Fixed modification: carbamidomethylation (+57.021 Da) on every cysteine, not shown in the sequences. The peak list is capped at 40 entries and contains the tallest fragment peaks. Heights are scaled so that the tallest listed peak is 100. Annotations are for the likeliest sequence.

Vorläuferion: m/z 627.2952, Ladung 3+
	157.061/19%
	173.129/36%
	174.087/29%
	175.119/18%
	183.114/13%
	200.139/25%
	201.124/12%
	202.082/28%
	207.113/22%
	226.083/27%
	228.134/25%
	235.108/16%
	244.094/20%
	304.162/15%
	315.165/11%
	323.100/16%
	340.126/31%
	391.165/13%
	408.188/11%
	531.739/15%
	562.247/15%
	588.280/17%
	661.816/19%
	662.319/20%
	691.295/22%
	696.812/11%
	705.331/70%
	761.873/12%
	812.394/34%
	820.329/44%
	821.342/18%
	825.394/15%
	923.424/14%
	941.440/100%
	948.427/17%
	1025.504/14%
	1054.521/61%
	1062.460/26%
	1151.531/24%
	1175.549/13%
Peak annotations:
175.119  y1
304.162  y2
562.247  y4
691.295  y5
820.329  y6
948.427  y7
1062.460  y8
531.739  y8 2+
1175.549  y9
588.280  y9 2+
661.816  y10 2+
761.873  y12 2+
244.094  b2
696.812  y11-NH3 2+
226.083  b2-H2O
340.126  b3-H2O
173.129  int. IS-CO
183.114  int. IS-H2O
200.139  int. NI-CO
201.124  int. IS
207.113  int. SF-CO
228.134  int. NI
235.108  int. SF
315.165  int. NIS
662.319  y10 2+ isotope
Proposed sequence: ENNISFLNKEEEEER (almost certain)
Mods: none; Calculated monoisotopic mass: 1878.8595 Da; Mass error: +2.2 ppm; Observed mass: 1878.864 Da; Stretches of unproven order: E1-N2, I4-S5

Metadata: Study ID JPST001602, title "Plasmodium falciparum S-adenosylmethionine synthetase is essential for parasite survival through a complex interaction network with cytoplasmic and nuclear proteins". The sample: organism: Plasmodium falciparum; strain: NF54; extract: streptavidin pull-down of biotinylated proteins; method: nanoLC-MS/MS Orbitrap Exploris 480 DDA positive mode. Protein digestion was performed with trypsin. Peptide fragmentation: HCD.